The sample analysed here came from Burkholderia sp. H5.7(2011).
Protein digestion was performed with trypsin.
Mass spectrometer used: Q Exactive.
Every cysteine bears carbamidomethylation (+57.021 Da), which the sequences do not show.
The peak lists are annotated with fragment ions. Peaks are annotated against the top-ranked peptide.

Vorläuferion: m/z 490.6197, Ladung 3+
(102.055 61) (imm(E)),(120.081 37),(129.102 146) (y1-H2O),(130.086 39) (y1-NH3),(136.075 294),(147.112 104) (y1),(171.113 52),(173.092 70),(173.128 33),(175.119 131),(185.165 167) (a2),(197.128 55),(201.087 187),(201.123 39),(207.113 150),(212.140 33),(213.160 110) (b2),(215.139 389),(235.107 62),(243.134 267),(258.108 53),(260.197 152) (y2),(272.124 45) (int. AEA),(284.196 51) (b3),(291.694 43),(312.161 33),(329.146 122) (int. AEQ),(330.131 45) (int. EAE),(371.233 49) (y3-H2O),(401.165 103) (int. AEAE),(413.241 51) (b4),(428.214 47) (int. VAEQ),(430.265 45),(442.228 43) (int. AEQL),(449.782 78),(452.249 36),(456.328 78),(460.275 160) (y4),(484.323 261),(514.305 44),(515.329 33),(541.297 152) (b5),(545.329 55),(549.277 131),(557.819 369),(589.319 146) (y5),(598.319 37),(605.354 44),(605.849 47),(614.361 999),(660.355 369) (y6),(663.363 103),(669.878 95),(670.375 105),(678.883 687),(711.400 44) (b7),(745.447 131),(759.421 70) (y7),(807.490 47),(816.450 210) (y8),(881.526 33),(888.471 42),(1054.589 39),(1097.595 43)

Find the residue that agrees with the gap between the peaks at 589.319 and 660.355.
A difference of 71.036 is observed; it matches alanine (A), residue mass 71.037.

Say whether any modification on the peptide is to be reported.
No reportable modification.

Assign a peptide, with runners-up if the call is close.
IVAEQLGVAEAEIK - 90%

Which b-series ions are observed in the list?
b2, b3, b4, b5 and b7.

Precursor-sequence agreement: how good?
The calculated value is m/z 490.6118, and the resulting error is +16.0 ppm.

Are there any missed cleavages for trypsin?
Missed cleavages: none.

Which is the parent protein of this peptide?
Acyl carrier protein (acpP, A0A081VCJ3, Burkholderia cepacia), residues 11 to 24.